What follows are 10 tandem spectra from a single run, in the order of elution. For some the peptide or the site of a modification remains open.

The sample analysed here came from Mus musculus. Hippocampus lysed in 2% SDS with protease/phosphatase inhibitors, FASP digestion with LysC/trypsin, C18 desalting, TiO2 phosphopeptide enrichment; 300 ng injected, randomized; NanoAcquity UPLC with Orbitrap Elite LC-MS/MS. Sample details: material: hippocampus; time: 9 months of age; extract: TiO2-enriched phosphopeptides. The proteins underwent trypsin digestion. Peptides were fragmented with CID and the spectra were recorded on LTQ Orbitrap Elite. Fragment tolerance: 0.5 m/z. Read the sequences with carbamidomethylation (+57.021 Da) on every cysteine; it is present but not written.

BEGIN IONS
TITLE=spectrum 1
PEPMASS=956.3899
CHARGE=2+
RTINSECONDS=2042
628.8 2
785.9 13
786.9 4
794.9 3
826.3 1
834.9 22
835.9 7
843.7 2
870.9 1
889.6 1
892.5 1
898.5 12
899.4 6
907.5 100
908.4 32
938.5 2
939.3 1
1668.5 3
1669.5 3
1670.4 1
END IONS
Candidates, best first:
- GNSPSDES(ph)EERERDPK [30%]
- GNS(ph)PSDESEERERDPK [20%]
- GNSPS(ph)DESEERERDPK [5%]
Annotated peaks, taking the likeliest candidate:
ion	m/z
b14	1668.5
y10-H3PO4(2+)	628.8
b14-H3PO4(2+)	785.9
parent-H3PO4(2+)	907.5
b14+i	1669.5

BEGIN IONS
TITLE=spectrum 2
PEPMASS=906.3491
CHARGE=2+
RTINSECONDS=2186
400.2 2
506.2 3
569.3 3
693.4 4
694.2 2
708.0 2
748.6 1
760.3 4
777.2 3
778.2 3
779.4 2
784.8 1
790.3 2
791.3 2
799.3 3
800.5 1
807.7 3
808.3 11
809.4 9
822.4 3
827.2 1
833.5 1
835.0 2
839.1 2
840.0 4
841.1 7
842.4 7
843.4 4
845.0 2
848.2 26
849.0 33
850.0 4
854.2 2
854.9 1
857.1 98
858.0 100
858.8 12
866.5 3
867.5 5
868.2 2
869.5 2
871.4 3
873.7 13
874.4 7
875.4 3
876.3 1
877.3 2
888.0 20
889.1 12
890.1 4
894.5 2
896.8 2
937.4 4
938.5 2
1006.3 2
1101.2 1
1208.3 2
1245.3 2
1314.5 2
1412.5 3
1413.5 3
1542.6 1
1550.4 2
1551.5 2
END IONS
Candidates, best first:
- RENPPVEDS(ph)SDEDDK [80%]
- RENPPVEDSS(ph)DEDDK [20%]
Species: Mus musculus
Annotated peaks, taking the likeliest candidate:
ion	m/z
y4	506.2
y12	1412.5
b3	400.2
b6	693.4
b7	822.4
b8	937.4
y7-H3PO4	777.2
y12-H3PO4	1314.5
parent-H3PO4(2+)	857.1
b8+i	938.5
y12+i	1413.5

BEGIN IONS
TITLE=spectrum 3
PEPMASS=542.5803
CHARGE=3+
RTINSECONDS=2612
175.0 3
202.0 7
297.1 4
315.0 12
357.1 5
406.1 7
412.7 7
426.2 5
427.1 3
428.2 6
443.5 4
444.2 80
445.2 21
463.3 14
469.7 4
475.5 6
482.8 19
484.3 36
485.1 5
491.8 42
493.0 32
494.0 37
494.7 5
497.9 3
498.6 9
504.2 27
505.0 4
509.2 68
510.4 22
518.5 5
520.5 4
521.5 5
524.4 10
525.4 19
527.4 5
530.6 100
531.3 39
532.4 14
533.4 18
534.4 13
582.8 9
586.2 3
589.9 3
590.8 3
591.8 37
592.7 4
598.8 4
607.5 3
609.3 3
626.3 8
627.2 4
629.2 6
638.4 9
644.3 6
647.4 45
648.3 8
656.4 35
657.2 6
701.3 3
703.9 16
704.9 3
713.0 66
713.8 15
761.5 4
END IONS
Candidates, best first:
- NSLETVGT(ph)PDSGRGR [70%]
- NSLETVGTPDS(ph)GRGR [25%]
Species: Mus musculus
Annotated peaks, taking the likeliest candidate:
ion	m/z
y1	175.0
y6	647.4
y8(2+)	463.3
y9(2+)	491.8
y11(2+)	591.8
y12(2+)	656.4
y13(2+)	713.0
b2	202.0
b3	315.0
b4	444.2
b6	644.3
b7	701.3
y9-H2O(2+)	482.8
y12-H3PO4(2+)	607.5
y13-H2O(2+)	703.9
b3-H2O	297.1
b4-H2O	426.2
b6-H2O	626.3
y6+i	648.3

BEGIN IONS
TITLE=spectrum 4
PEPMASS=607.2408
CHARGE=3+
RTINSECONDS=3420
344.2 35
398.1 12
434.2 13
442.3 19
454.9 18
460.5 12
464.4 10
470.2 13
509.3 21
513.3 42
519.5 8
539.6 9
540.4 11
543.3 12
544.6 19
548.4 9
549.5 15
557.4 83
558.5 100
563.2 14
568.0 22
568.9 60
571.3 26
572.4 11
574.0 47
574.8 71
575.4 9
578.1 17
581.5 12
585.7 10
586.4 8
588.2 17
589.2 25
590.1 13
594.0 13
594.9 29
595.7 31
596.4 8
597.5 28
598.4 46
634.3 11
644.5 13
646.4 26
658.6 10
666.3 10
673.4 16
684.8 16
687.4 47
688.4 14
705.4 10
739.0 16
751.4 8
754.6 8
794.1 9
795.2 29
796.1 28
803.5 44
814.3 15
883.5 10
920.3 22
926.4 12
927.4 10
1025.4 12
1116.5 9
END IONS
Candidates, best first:
- DVEMGNS(ph)VIEENEM(ox)K [99%]
Mods: phosphorylation on S7 and oxidation on M14
Error: -2.6 ppm
Bonds covered: 7 of 14
Species: Mus musculus
Annotated peaks:
ion	m/z
y5	666.3
y7(2+)	454.9
y9(2+)	588.2
y11(2+)	673.4
y12(2+)	739.0
y13(2+)	803.5
b3	344.2
b6	646.4
b9	1025.4
b9(2+)	513.3
b10(2+)	578.1
b9-H3PO4(2+)	464.4
b10-H2O(2+)	568.9
parent-H3PO4(3+)	574.8

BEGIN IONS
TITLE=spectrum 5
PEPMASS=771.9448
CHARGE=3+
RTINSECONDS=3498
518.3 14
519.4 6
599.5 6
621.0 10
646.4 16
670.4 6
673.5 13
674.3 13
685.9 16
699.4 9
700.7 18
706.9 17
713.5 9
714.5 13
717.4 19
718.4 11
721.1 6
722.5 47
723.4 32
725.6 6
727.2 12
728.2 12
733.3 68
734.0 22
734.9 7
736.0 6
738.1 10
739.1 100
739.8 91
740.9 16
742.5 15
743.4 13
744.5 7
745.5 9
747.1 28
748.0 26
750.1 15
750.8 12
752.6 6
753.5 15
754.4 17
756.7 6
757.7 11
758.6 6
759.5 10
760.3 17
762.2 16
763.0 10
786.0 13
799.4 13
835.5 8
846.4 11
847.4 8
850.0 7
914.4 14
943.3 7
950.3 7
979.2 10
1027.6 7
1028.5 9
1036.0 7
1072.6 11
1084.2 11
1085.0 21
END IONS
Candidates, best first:
- AESSDS(ph)GAES(ph)EEEEAQEELK [20%]
- AESS(ph)DSGAES(ph)EEEEAQEELK [20%]
- AES(ph)SDSGAES(ph)EEEEAQEELK [15%]
- AESS(ph)DS(ph)GAESEEEEAQEELK [10%]
Annotated peaks, taking the likeliest candidate:
ion	m/z
y4	518.3
y5	646.4
y6	717.4
y7	846.4
b12(2+)	670.4
b14(2+)	799.4
b13-H3PO4(2+)	685.9
b15-H3PO4(2+)	786.0
b16-H3PO4(2+)	850.0
b9 or b17-H3PO4(2+)	914.4
parent-H3PO4(3+)	739.1
y4+i	519.4
y6+i	718.4
y7+i	847.4

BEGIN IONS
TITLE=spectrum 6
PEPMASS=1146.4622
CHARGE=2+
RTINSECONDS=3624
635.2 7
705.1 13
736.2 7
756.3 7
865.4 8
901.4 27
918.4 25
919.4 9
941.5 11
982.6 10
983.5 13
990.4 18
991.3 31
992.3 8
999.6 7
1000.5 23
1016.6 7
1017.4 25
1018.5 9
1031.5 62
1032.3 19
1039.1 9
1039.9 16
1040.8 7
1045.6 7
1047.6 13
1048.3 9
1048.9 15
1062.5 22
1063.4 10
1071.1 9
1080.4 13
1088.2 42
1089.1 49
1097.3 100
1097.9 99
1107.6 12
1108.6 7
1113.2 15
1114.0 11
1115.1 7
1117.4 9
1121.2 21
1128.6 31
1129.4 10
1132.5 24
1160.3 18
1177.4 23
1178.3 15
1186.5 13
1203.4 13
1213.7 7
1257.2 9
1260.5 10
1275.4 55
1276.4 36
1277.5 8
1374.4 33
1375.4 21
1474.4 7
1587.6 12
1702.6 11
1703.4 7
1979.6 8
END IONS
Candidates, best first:
- NVVNYDNVVDAGS(ph)ETDEEDK [90%]
- NVVNYDNVVDAGSET(ph)DEEDK [5%]
Mods: phosphorylation on S13
Error: -0.7 ppm
Bonds covered: 11 of 19
Species: Mus musculus
Annotated peaks, taking the likeliest candidate:
ion	m/z
y5	635.2
y6	736.2
y7	865.4
y8	1032.3
y10	1160.3
y11	1275.4
y12	1374.4
y14	1587.6
y15	1702.6
y17	1979.6
y17(2+)	990.4
y18(2+)	1039.9
b8	918.4
b9	1017.4
b10	1132.5
b12	1260.5
y9-H3PO4	991.3
y10-H3PO4	1062.5
y11-H3PO4	1177.4
y17-H3PO4(2+)	941.5
y19-H2O(2+)	1080.4
b8-NH3	901.4
b9-H2O	999.6
b9-NH3	1000.5
b11-NH3	1186.5
parent-H3PO4(2+)	1097.3
b8+i	919.4
y9-H3PO4+i	992.3
b9+i	1018.5
y10-H3PO4+i	1063.4
y11-H3PO4+i	1178.3
y11+i	1276.4
y12+i	1375.4
y15+i	1703.4

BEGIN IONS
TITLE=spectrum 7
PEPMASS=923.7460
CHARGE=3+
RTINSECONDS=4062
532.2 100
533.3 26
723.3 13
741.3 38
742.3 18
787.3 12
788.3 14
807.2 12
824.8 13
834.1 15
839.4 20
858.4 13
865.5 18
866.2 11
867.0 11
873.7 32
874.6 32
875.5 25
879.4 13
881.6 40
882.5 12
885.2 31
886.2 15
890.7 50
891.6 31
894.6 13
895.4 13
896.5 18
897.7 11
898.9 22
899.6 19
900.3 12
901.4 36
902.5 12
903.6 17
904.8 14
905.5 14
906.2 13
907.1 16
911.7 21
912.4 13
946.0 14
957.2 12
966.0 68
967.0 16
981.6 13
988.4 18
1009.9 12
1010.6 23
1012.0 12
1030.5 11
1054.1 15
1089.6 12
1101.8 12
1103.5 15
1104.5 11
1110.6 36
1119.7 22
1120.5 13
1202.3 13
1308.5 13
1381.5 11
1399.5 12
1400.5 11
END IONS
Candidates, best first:
- TVS(ph)VEGDAPGSDLSTAVDSPGSQPPYR [60%]
- T(ph)VSVEGDAPGSDLSTAVDSPGSQPPYR [25%]
Species: Mus musculus
Annotated peaks, taking the likeliest candidate:
ion	m/z
y4	532.2
y8	901.4
y9	988.4
y10	1103.5
y15(2+)	788.3
y19(2+)	966.0
b8	839.4
b13	1308.5
b17(2+)	834.1
b21(2+)	1012.0
b23(2+)	1119.7
b8-H3PO4	741.3
b10-H3PO4	895.4
b23-H2O(2+)	1110.6
y4+i	533.3
b8-H3PO4+i	742.3
y8+i	902.5
y10+i	1104.5

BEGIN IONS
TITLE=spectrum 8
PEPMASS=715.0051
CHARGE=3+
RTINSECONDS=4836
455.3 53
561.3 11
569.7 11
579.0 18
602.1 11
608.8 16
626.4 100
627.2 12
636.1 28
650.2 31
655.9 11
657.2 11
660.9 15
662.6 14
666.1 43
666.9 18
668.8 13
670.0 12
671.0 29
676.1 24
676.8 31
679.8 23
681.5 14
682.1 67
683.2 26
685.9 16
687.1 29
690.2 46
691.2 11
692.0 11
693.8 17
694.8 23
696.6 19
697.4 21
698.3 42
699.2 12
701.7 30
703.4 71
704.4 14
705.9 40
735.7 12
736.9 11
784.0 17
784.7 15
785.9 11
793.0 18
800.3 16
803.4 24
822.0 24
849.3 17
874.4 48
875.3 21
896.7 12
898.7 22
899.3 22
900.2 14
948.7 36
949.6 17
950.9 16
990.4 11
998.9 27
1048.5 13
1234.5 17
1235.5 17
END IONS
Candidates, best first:
- KESSCVES(ph)VKEEKPAEVK [60%]
- KES(ph)SCVESVKEEKPAEVK [15%]
- KESS(ph)CVESVKEEKPAEVK [10%]
Species: Mus musculus
Annotated peaks, taking the likeliest candidate:
ion	m/z
y10(2+)	579.0
y11(2+)	662.6
y7 or b14-H3PO4(2+)	800.3
b17(2+) or y17-H2O(2+)	998.9
parent-H3PO4(3+)	682.1

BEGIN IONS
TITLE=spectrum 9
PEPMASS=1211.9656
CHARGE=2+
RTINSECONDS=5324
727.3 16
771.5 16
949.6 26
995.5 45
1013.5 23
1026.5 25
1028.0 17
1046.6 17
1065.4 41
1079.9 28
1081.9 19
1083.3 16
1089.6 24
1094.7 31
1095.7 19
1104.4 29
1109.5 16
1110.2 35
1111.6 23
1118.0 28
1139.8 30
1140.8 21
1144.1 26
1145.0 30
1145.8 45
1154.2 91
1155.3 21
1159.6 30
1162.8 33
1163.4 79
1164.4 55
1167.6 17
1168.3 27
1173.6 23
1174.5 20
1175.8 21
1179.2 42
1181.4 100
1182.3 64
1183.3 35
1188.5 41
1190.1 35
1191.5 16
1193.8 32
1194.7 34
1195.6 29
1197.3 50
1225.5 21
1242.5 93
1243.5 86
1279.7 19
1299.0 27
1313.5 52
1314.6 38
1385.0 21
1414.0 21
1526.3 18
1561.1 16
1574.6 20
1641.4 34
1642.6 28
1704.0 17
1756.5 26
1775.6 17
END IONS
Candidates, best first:
- EPAEGNES(ph)SEAPS(ph)PVNAMNSFV [40%]
- EPAEGNESS(ph)EAPS(ph)PVNAMNSFV [15%]
Annotated peaks, taking the likeliest candidate:
ion	m/z
y11	1242.5
y12	1313.5
b7	727.3
b10	1110.2
b11	1181.4
b15	1641.4
y11-NH3	1225.5
b11-H3PO4	1083.3
parent-H3PO4(2+)	1163.4
b11+i	1182.3
y11+i	1243.5
y12+i	1314.6
b15+i	1642.6

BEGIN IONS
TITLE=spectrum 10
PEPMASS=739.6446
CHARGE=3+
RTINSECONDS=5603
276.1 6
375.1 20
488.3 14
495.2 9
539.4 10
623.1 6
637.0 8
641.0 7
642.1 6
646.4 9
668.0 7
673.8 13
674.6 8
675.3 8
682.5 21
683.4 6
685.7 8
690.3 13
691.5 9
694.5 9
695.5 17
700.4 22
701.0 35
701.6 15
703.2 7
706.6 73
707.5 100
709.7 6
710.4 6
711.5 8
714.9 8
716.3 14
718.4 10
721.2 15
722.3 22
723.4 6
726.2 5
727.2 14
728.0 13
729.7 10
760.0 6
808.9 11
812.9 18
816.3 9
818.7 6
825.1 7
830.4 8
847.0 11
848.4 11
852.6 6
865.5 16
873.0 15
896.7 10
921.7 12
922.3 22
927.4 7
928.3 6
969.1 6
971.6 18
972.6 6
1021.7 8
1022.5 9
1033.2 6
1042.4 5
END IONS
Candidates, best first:
- (pyro)-QSLNS(ph)PS(ph)PGETEMDLLVTR [65%]
- (pyro)-QS(ph)LNSPS(ph)PGETEMDLLVTR [20%]
- (pyro)-QSLNS(ph)PSPGET(ph)EMDLLVTR [5%]
Annotated peaks, taking the likeliest candidate:
ion	m/z
y2	276.1
y3	375.1
y4	488.3
y6	716.3
y9(2+)	539.4
y14(2+)	812.9
y15(2+)	896.7
b6	690.3
b12(2+)	685.7
b14(2+)	808.9
b15(2+)	865.5
b16(2+)	921.7
b17(2+)	971.6
y7-NH3	830.4
b5-H3PO4	495.2
b10-H3PO4	1042.4
b15-H3PO4(2+)	816.3
b16-H3PO4(2+)	873.0
parent-H3PO4(3+)	706.6